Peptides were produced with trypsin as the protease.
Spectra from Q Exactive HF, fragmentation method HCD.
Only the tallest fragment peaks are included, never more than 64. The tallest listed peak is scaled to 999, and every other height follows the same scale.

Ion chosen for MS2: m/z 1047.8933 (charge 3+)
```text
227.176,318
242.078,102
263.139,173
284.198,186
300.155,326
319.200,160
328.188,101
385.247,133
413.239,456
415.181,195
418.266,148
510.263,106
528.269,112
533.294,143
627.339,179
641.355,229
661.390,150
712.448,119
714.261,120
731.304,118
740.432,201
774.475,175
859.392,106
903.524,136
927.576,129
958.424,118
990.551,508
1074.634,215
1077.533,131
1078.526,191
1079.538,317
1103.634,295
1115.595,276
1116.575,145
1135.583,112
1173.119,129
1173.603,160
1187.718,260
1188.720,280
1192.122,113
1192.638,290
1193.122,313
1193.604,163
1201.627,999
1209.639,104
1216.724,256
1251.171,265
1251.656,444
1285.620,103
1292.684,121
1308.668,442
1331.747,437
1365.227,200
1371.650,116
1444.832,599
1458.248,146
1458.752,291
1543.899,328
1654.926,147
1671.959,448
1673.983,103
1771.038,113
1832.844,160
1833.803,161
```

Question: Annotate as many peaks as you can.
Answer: 227.176 (b2) | 284.198 (b3) | 300.155 (LGE internal) | 319.200 (y3) | 328.188 (LDV internal) | 385.247 (a4) | 413.239 (b4) | 415.181 (GELD internal) | 418.266 (y4) | 533.294 (y5) | 641.355 (b6) | 661.390 (y6) | 740.432 (b7) | 774.475 (y7) | 903.524 (y8) | 990.551 (y9) | 1103.634 (y10) | 1115.595 (y20++) | 1173.119 (y21++) | 1193.122 (y22-NH3++) | 1201.627 (y22++) | 1216.724 (y11) | 1251.171 (y23++) | 1308.668 (y24++) | 1331.747 (y12) | 1365.227 (y25++) | 1371.650 (b13) | 1444.832 (y13) | 1458.248 (y27++) | 1458.752 (y27++ isotope) | 1543.899 (y14) | 1654.926 (y15-NH3) | 1671.959 (y15) | 1771.038 (y16)

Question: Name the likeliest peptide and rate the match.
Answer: LLGELDVGDSEENVQVLDLLSELKDVTAK, very high, 99%

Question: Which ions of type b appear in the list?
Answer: b2, b3, b4, b6, b7 and b13.

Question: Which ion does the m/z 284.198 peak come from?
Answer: It is b3 at m/z 284.198: the first 3 residues (LLG), charge 1+.

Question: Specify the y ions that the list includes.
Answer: y3, y4, y5, y6, y7, y8, y9, y10, y11, y12, y13, y14, y15, y16, y20, y21, y22, y23, y24, y25 and y27.

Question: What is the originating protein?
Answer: HAUS augmin-like complex subunit 8 (HAUS8, Q9BT25), residues 275 to 303.